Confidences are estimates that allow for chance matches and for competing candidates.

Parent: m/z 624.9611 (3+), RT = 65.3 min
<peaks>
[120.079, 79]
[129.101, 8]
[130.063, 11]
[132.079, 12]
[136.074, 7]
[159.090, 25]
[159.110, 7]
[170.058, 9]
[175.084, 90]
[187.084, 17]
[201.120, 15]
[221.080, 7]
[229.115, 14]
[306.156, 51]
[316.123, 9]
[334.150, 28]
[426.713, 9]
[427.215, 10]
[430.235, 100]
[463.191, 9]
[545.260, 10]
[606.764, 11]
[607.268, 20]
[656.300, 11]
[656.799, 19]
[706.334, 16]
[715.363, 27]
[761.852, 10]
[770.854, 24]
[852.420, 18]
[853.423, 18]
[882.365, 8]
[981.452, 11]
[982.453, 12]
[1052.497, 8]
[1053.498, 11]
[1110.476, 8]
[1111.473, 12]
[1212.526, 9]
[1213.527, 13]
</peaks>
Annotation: 120.079 -> imm. F, 159.090 -> imm. W, 201.120 -> int. EV-CO, 229.115 -> int. EV, 306.156 -> a2+, 316.123 -> int. WE, 334.150 -> b2+, 426.713 -> y8++, 427.215 -> int. IDPT, 430.235 -> y4+, 463.191 -> b3+, 545.260 -> y5+, 606.764 -> y11++, 656.300 -> y12++, 715.363 -> y7+, 852.420 -> y8+, 853.423 -> y8+ iso1, 981.452 -> y9+, 982.453 -> y9+ iso1, 1052.497 -> y10+, 1212.526 -> y11+
Best hit: FWEVVC(cam)AEHGIDPTGR
Confidence in the match: high, 99%
Other candidates: none in contention
Elemental formula: C83H121N23O25S
Calculated mass: 1871.8625 Da
Error: -0.5 ppm
Explained intensity: 61%
Cleavages seen: 10 of 15
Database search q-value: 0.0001
Precursor neutral mass: 1871.861 Da

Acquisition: Organism(s): Arabidopsis thaliana. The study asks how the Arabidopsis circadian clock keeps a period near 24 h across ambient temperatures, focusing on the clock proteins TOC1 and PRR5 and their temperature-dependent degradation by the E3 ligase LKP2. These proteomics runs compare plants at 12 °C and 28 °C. Digested with trypsin. Mass spectrometer Orbitrap Exploris 480, fragmentation HCD.